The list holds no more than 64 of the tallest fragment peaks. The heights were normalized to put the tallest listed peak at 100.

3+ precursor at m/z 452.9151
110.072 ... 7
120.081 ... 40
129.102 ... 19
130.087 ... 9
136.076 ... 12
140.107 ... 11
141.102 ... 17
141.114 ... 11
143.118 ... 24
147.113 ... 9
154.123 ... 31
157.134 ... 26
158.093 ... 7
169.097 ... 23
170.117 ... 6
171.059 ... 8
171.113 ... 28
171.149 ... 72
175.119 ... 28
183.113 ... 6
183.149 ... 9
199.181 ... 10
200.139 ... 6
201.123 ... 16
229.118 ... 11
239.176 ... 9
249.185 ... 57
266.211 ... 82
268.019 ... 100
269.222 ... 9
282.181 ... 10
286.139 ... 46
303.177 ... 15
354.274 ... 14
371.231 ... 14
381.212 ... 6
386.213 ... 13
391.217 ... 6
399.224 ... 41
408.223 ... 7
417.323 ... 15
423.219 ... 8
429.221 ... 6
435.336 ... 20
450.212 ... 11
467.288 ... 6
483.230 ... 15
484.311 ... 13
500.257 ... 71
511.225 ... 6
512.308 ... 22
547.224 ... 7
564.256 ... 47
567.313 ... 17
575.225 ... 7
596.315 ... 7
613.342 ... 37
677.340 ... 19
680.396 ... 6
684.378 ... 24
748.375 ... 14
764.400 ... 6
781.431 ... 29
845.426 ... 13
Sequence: IGLDLPALNM[+15.9949]QR
ID confidence: near certain, 98%
Modified residues: oxidation on M10
Theoretical neutral mass: 1355.7231 Da
Precursor mass error: +0.3 ppm
Cleavages seen: 9 of 11
Protein: Myeloperoxidase (MPO, P05164)
Protein positions: 579-590
Taxon: Homo sapiens
Stretches of unproven order: I1-G2, L3-D4
Assigned peaks:
| m/z | ion |
|---|---|
| 500.26 | y4-CH4SO |
| 564.26 | y4 |
| 286.14 | GLD internal |
| 399.22 | b4 |
| 613.34 | y5-CH4SO |
| 781.43 | y7-CH4SO |
| 175.12 | y1 |
| 171.11 | b2 |
| 143.12 | a2 |
| 684.38 | y6-CH4SO |
| 512.31 | b5 |
| 677.34 | y5 |
| 303.18 | y2 |
| 371.23 | a4 |
| 748.38 | y6 |
| 386.21 | y3-CH4SO |
| 845.43 | y7 |
| 484.31 | a5 |
| 450.21 | y3 |
| 282.18 | LPA internal |
| 423.22 | y7^2 |
| 158.09 | y1-NH3 |
| 547.22 | y4-NH3 |
| 381.21 | b4-H2O |
| 680.40 | b7 |
| 391.22 | y7-CH4SO^2 |

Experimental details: This sample is of Homo sapiens origin. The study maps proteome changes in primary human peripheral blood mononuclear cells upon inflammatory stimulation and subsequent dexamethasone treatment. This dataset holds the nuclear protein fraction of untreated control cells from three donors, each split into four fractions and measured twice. The sample: material: peripheral blood mononuclear cells; treatment: untreated control; extract: nuclear proteins; method: Q Exactive LC-MS/MS. Enzyme: trypsin. Fragmented by HCD.